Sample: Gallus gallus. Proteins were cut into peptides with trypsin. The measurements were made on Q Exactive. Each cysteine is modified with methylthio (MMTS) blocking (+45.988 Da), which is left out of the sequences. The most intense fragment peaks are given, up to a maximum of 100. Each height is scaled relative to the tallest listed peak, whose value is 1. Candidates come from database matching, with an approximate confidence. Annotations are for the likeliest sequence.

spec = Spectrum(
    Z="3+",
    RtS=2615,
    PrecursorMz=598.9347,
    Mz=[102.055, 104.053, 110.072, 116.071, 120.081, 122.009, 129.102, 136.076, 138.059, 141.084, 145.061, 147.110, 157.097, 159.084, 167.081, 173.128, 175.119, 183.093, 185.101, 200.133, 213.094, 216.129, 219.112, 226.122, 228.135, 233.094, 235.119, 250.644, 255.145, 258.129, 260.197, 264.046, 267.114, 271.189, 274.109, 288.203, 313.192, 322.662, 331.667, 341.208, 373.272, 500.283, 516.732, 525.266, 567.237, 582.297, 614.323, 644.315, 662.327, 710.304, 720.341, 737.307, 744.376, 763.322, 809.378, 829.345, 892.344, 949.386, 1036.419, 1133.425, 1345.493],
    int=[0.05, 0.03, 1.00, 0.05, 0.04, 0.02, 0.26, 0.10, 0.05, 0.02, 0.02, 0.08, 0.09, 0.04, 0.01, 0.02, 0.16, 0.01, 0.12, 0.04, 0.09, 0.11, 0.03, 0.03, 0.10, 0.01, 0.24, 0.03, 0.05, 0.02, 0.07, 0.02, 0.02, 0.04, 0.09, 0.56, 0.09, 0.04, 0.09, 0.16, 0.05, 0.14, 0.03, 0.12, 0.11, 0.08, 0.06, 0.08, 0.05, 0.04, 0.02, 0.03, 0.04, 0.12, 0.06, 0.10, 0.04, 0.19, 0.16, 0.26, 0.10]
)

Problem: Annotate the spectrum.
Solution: [(175.119, "y1"), (288.203, "y2"), (500.283, "y4"), (250.644, "y4 2+"), (614.323, "y5"), (763.322, "y6"), (949.386, "y8"), (1036.419, "y9"), (567.237, "y10 2+"), (235.119, "b2"), (662.327, "b6"), (331.667, "b6 2+"), (644.315, "b6-H2O"), (322.662, "b6-H2O 2+"), (145.061, "int SG"), (264.046, "int CN"), (525.266, "int PSKPD"), (102.055, "E immonium"), (110.072, "H immonium")]

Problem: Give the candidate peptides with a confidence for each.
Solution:
1. HPSKPDPSGECNPDLR, 0.99

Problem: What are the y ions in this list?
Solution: y1, y2, y4, y5, y6, y8, y9 and y10.

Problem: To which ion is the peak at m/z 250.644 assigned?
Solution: For m/z 250.644, the assignment is y4 2+: the last 4 residues (PDLR), charge 2+.

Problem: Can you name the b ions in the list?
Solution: b2 and b6.

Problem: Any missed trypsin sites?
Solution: Missed cleavages: none.